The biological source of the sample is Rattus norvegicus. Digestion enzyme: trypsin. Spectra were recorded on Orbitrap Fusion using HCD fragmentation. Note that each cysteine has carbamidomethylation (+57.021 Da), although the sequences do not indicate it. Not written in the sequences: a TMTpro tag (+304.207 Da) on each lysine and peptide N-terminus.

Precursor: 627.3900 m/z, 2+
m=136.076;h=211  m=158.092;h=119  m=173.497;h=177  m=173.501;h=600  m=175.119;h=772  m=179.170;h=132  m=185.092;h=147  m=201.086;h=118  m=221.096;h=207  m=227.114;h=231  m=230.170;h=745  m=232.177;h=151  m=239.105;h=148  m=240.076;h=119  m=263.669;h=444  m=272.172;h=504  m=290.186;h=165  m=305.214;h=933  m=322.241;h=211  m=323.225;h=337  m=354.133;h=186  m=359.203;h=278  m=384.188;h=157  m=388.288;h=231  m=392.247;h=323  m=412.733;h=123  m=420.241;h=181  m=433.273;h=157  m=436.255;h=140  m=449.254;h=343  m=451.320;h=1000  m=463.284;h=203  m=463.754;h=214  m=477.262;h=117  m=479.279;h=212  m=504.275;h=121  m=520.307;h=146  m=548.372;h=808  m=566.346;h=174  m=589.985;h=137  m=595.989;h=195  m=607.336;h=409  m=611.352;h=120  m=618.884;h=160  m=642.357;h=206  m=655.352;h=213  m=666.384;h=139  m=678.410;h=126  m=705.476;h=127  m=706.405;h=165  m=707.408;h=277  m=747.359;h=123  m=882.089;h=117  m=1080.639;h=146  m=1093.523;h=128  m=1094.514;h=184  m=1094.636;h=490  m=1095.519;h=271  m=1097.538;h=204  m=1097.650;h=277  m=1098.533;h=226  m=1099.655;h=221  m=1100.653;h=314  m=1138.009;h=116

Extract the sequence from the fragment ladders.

Given a precursor m/z of 627.3900 and a charge of 2+, the neutral mass equals 1252.765 Da.

Beginning at a proton (1.007), read the b ions from the N-terminus:
b1 392.247: +391.240 = S with the terminal +304.21
b2 463.284: +71.037 = A
b3 520.307: +57.023 = G
b4 607.336: +87.029 = S
b5 706.405: +99.069 = V
(MH+ - H2O) less the final b ion: 529.36 = possibly K(+304.21) + P (order not shown)

So far the sequence reads SAGSV[529.36 Da], with masses in place of the unread parts.

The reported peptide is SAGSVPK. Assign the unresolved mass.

Gap 529.36 -> PK[+304.2071] (529.355)
Its calculated mass is 1252.764 Da, and the precursor gives 1252.765.

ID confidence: secure, 98%
Matched peaks: 451.32 is y(1); 305.21 is whole tag; 548.37 is y(2); 607.34 is b(4); 392.25 is b(1); 463.28 is b(2); 706.41 is b(5); 520.31 is b(3); 678.41 is a(5)